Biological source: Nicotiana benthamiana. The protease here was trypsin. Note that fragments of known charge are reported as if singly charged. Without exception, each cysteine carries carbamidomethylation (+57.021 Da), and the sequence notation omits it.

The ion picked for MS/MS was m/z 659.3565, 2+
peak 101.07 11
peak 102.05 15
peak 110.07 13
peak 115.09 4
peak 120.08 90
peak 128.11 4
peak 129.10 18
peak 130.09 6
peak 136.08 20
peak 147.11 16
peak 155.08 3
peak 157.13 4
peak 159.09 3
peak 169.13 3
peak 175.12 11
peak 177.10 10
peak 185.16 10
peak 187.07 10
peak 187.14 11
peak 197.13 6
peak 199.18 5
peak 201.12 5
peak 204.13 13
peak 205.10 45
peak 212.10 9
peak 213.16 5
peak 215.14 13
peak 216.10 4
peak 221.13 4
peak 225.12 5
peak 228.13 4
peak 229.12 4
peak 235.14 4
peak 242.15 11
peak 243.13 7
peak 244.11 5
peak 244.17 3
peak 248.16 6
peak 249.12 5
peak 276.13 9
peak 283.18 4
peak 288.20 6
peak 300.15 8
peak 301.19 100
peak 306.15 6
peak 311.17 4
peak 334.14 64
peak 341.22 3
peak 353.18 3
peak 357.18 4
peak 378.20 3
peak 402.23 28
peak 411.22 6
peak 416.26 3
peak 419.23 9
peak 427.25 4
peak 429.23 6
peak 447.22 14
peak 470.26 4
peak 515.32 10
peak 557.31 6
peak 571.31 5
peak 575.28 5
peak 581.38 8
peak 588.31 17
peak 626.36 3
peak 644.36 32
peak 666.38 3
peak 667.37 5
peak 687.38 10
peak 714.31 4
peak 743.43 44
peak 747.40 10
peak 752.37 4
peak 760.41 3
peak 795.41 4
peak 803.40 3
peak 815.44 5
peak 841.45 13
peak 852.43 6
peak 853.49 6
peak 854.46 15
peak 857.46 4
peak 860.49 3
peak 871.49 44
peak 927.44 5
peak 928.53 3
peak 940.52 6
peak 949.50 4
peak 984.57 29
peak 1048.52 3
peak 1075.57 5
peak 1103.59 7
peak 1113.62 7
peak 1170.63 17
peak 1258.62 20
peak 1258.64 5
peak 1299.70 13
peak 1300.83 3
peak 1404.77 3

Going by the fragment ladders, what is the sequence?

The precursor's neutral mass is 1316.698 Da, given m/z 659.3565 and charge 2+.

y series, read from the C-terminus, beginning at water plus a proton (19.018):
y1 147.11: +128.09 = K
y2 204.13: +57.02 = G
y3 301.19: +97.06 = P
y4 402.23: +101.04 = T
y5 515.32: +113.09 = L/I
y6 644.36: +129.04 = E
y7 743.43: +99.07 = V
y8 871.49: +128.06 = Q
y9 984.57: +113.08 = L/I
y10 1113.62: +129.05 = E
y11 1170.63: +57.01 = G
Beyond the last y ion, up to the whole peptide (MH+): 147.08 = F

Stepping through the b ions from the N-terminus, beginning from a proton (1.007):
b2 205.10: +204.09 = a mass that would fit F + G
b3 334.14: +129.04 = E
b4 447.22: +113.08 = L/I
b5 575.28: +128.06 = Q
b7 803.40: +228.12 = a mass that would fit D + L/I, or E + V

Peptide matched to the spectrum: FGELQVELTPGK, computed mass 1316.698 Da. Telling L from I takes more than these masses.

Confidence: secure, 99%
Peak labels:
imm. Q: 101.07
imm. E: 102.05
imm. F: 120.08
y1-H2O: 129.10
y1-NH3: 130.09
y1: 147.11
int PG: 155.08
a2: 177.10
int GE: 187.07
int LT-CO: 187.14
int LT-H2O: 197.13
int VE-CO: 201.12
y2: 204.13
b2: 205.10
int LT: 215.14
int EL-H2O: 225.12
int QV: 228.13
int VE: 229.12
int LQ: 242.15
int EL: 243.13
y3-H2O: 283.18
int GEL: 300.15
y3: 301.19
a3: 306.15
b3: 334.14
int LQV: 341.22
int QVE: 357.18
y4: 402.23
a4: 419.23
y8-H2O^2: 427.25
b4: 447.22
int ELQV: 470.26
y5: 515.32
y10^2: 557.31
b5: 575.28
y6-H2O: 626.36
y6: 644.36
y7: 743.43
b7: 803.40
y8-NH3: 854.46
y8: 871.49
y9: 984.57
y10: 1113.62
y11: 1170.63